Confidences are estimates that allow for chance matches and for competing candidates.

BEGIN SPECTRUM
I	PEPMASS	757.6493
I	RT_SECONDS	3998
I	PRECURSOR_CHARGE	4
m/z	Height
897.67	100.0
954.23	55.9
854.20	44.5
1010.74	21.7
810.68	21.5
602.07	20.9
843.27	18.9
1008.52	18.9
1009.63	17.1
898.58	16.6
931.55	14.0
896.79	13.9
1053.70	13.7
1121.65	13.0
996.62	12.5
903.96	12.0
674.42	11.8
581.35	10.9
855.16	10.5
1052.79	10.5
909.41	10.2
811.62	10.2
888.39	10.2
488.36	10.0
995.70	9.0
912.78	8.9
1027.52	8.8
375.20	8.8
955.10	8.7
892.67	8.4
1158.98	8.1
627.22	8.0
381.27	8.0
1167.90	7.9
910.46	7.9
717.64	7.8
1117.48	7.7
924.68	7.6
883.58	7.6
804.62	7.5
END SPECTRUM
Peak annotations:
- 381.27: y3
- 581.35: y5
- 810.68: y15++
- 854.20: y16++
- 897.67: y17++
- 954.23: y18++
- 674.42: y19+++
- 843.27: y24+++
- 909.41: b8
- 1008.52: b9
- 896.79: b16++
- 1117.48: b21++
- 1167.90: b22++
- 1010.74: y19++ or y10
- 1121.65: b10 or y11-H2O
First choice: KENEGFGFVIISSLNRPESGATITVPHK (99%)
PTMs: none; Mass error: -4.8 ppm; Matched intensity: 58%; Bond coverage: 12 of 27; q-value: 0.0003; Residues the ladder does not order: K1-E4, G5-F8, L14-R16, P17-A21, T24-V25, P26-K28

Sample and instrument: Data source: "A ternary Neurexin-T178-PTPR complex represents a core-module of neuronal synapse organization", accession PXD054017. The study covers Mus musculus and Rattus norvegicus. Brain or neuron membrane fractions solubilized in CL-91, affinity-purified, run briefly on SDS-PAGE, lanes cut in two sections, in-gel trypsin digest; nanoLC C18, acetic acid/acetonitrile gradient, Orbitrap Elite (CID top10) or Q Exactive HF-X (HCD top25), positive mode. Conditions of this sample: material: brain membrane fraction; treatment: affinity purification with anti-NRX1A; method: Orbitrap Elite, CID top10. Cleavage enzyme: trypsin. The data were collected using CID fragmentation. MS2 resolution: low (0.5 m/z tolerance).